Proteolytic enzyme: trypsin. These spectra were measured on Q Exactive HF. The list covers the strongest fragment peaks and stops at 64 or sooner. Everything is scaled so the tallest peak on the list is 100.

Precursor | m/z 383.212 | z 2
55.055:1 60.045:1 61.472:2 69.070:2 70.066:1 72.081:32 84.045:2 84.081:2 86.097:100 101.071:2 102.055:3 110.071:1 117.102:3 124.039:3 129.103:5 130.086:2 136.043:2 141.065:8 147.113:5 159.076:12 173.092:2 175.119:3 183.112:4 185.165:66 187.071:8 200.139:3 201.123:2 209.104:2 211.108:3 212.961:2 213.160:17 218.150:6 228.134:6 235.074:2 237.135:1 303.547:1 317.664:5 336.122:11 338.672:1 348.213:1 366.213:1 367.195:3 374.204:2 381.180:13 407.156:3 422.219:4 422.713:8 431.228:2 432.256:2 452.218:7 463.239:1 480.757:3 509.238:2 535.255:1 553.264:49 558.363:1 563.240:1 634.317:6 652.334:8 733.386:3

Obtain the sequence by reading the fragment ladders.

In neutral form, the 2+ precursor at m/z 383.212 has a mass of 764.409 Da.

y-ion ladder, read starting at the C-terminus, from H2O plus a proton (19.018):
y1 147.113: +128.095 = K
y2 218.150: +71.037 = A
y3 381.180: +163.030 = M(+31.99)
y4 452.218: +71.038 = A
y5 553.264: +101.046 = T
y6 652.334: +99.070 = V
End of the y ladder to MH+: 113.08 = L/I

Spectrum assigned to IVTAM[Dioxidation]AK (calc. 764.410 Da). The masses do not tell L from I, so that choice is not read from the ladders.

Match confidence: fairly confident, 90%
Peaks accounted for:
72.081  V immonium
84.081  K-NH3 immonium
86.097  L/I immonium
129.103  y(1)-H2O
130.086  y(1)-NH3
147.113  y(1)
173.092  internal TA
185.165  a(2)
200.139  y(2)-H2O
201.123  y(2)-NH3
213.160  b(2)
218.150  y(2)
235.074  internal AM[Dioxidation]
317.664  y(6)-H2O^2+
336.122  internal TAM[Dioxidation]
374.204  precursor-H2O^2+
381.180  y(3)
407.156  internal TAM[Dioxidation]A
452.218  y(4)
535.255  y(5)-H2O
553.264  y(5)
634.317  y(6)-H2O
652.334  y(6)